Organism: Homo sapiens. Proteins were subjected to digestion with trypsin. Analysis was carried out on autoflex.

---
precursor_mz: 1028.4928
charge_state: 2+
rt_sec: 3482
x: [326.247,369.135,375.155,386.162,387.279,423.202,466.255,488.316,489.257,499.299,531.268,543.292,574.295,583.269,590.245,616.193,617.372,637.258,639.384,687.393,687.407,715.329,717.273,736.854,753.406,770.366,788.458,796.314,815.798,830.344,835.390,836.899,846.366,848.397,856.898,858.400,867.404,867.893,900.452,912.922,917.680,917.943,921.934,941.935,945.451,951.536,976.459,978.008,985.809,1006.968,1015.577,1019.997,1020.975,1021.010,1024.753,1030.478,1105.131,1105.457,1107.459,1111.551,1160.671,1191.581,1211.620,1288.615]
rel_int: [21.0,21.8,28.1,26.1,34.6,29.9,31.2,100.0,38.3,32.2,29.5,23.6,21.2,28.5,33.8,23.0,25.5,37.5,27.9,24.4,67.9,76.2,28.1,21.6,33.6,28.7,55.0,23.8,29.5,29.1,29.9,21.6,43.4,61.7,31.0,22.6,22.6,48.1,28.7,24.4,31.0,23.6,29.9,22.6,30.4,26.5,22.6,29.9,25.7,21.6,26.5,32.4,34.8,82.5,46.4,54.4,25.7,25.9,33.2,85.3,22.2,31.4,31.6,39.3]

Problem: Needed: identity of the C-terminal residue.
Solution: R = arginine.

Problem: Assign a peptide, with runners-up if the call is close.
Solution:
1. TLEQQDMVC(+57.02)YTAQTLVR (confidence 99%)

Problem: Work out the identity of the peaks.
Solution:
* 386.162 = int(EQQ)
* 387.279 = y3
* 488.316 = y4
* 583.269 = b5-NH3
* 687.407 = y6
* 715.329 = b6
* 788.458 = y7
* 846.366 = b7
* 848.397 = y14-NH3++
* 856.898 = y14++
* 912.922 = y15-NH3++
* 945.451 = b8
* 951.536 = y8
* 1019.997 = prec-NH3++
* 1105.457 = b9
* 1111.551 = y9

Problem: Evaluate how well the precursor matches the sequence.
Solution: Theoretical m/z 1028.4955; mass error -2.7 ppm.

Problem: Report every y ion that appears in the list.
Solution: y3, y4, y6, y7, y8, y9 and y14.